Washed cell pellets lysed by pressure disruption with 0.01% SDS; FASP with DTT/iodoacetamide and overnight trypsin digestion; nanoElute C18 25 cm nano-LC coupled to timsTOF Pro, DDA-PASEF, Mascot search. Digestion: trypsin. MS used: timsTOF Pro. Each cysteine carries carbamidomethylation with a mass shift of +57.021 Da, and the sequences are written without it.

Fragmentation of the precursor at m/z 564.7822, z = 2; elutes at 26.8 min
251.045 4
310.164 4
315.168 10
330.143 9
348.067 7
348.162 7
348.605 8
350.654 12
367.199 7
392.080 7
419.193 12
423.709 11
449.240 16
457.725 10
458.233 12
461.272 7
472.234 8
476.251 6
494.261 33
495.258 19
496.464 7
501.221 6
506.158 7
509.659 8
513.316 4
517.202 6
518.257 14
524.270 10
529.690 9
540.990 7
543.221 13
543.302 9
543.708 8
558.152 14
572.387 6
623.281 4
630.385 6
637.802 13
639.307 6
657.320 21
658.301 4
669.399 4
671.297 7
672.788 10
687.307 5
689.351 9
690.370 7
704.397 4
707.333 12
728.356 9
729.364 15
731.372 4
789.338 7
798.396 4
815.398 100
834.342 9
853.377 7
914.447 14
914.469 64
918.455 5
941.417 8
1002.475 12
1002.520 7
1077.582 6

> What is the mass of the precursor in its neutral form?
A neutral mass of 1127.550 Da follows from (m/z − 1.00728) × 2.

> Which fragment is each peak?
815.398 y7; 914.469 y8; 494.261 y4; 657.320 y5; 419.193 SAYP internal; 728.356 y6; 472.234 b5; 476.251 y4-H2O; 639.307 y5-H2O

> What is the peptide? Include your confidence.
DVVSAYPSYK
ID confidence: confident

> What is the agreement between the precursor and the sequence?
Computed m/z 564.7822, giving 0.0 ppm error.

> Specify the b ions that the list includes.
b5.

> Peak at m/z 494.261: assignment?
m/z 494.261 = y4; the last 4 residues (PSYK), charge 1+.